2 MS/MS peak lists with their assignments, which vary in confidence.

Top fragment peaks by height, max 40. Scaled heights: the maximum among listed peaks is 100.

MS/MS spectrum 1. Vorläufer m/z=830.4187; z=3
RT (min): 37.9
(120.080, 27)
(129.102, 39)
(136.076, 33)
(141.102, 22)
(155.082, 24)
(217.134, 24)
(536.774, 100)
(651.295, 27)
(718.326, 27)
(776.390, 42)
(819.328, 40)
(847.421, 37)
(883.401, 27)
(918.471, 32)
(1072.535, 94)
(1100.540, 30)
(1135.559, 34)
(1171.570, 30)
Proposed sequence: VETHNHPTAIAPFPGAATGSGGEIR selected as M+2 (strong, 90%)
Backbone bonds with an ion: 7 of 24
Precursor neutral mass: 2488.234 Da (M+2 peak)
Peak assignments: 120.080 [immonium F], 155.082 [internal PG], 536.774 [y12²⁺], 718.326 [b6], 776.390 [y8], 847.421 [y9], 918.471 [y10], 1072.535 [y12], 1100.540 [b10], 1171.570 [b11]

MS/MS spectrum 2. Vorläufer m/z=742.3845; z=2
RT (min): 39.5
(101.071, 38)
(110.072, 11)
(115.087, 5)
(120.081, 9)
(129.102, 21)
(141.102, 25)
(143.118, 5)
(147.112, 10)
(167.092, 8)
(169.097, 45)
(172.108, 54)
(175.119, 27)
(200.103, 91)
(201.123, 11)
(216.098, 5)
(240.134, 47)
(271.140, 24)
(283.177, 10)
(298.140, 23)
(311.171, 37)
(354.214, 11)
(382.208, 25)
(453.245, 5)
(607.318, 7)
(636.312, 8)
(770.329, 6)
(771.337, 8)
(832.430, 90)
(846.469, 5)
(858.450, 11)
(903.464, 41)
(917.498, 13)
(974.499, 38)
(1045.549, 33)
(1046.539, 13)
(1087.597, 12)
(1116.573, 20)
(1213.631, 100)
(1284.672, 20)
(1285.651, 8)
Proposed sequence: (cam)-AAAPAAAAPVFAAGDR (moderate, 65%)
Precursor neutral mass: 1482.754 Da
Peak assignments: 101.071 [a1], 120.081 [immonium F], 141.102 [internal AP-CO], 169.097 [internal AP], 172.108 [a2], 175.119 [y1], 200.103 [b2], 240.134 [internal AAP], 271.140 [b3], 311.171 [internal AAPA], 382.208 [internal PAAAA], 607.318 [y13²⁺], 636.312 [y6], 832.430 [y8], 903.464 [y9], 974.499 [y10], 1045.549 [y11], 1116.573 [y12], 1213.631 [y13], 1284.672 [y14]

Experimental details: Proteins were cut into peptides with trypsin. The instrument in this experiment was Q Exactive; ions were fragmented by HCD.